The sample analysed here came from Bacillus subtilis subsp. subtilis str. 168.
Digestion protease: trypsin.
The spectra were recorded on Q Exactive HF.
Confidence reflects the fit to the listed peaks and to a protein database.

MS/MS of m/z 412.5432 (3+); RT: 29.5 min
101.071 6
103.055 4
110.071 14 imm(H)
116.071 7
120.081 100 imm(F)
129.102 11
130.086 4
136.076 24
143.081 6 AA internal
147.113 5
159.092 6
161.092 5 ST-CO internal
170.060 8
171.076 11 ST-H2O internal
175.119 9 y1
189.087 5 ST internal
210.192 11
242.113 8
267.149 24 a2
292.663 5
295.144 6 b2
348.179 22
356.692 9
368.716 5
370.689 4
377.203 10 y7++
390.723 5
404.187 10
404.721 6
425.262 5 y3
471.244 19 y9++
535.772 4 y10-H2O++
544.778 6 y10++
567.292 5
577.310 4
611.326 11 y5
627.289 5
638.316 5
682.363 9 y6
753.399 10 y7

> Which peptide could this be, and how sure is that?
1. FFSTAAGEHLR: secure, 99%

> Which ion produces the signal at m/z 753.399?
The peak at m/z 753.399 is y7: the last 7 residues (AAGEHLR), charge 1+.

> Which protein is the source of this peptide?
AB hydrolase superfamily protein YdjP (ydjP, O34592), residues 220 to 230.

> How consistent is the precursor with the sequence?
By calculation the m/z is 412.5438, which means an error of -1.4 ppm.